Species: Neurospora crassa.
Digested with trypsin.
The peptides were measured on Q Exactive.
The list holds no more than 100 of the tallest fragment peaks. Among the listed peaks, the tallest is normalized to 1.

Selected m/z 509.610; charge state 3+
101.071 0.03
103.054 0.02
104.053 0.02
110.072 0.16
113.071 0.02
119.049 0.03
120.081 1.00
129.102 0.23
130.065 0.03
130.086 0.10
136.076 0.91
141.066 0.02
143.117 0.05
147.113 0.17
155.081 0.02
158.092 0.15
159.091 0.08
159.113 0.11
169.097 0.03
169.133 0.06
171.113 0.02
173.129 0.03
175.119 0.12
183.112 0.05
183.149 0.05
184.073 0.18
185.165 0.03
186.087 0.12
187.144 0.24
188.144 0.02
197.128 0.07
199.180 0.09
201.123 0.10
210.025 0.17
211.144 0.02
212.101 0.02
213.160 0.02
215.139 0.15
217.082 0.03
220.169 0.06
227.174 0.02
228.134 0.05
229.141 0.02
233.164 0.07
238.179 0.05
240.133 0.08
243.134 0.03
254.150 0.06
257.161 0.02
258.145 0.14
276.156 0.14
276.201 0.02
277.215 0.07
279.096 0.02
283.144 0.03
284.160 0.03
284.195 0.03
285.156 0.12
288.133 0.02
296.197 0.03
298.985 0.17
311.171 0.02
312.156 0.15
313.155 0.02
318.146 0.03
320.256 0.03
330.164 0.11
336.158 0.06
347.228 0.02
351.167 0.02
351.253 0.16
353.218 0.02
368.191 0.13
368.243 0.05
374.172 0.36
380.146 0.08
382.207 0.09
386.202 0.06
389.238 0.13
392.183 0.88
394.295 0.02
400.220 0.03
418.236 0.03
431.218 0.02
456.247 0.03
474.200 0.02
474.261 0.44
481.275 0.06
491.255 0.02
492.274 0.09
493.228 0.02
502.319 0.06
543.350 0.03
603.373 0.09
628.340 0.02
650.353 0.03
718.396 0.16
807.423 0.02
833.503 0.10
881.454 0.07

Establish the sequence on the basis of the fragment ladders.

Precursor m/z = 509.610, charge = 3+, neutral mass = 1525.808 Da.

y series, C-terminal end first, starting from the mass of water plus a proton (19.018):
y1 147.113: +128.095 = K
y2 276.156: +129.043 = E
y3 389.238: +113.082 = L/I
y4 502.319: +113.081 = L/I
y5 603.373: +101.054 = T
y6 718.396: +115.023 = D
y7 881.454: +163.058 = Y
Remainder from the last y ion to MH+: 645.36 = a gap of unknown composition

b ions: N-terminus first, starting mass one proton (1.007):
b2 186.087: +185.080 = a gap that may be A + N, or G + Q (this step gives no order)
b3 285.156: +99.069 = V
b4 386.202: +101.046 = T

The complement of y 881.454 lies 260.17 from b 386.202: a gap that may be F + L/I (this step gives no order)

Result: [gap 185.080]VT[gap 260.17]YDTLLEK, incomplete where a mass is shown. L is written for L/I.

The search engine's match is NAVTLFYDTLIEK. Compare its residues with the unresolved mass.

- NA: calculated 185.080, observed 185.080
- LF: calculated 260.152, observed 260.17
Peptide mass: 1525.803 Da (calculated).

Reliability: firm
Matched peaks:
immonium F	120.081
y1-H2O	129.102
y1-NH3	130.086
immonium Y	136.076
y1	147.113
a2	158.092
b2	186.087
a3	257.161
y2-H2O	258.145
y2	276.156
b3	285.156
internal-DTL-H2O	312.156
internal-DTL	330.164
b4-H2O	368.191
internal-YDT	380.146
b4	386.202
y3	389.238
b5-H2O	481.275
internal-YDTL	493.228
y4	502.319
y5	603.373
b6-H2O	628.340
y6	718.396
y7	881.454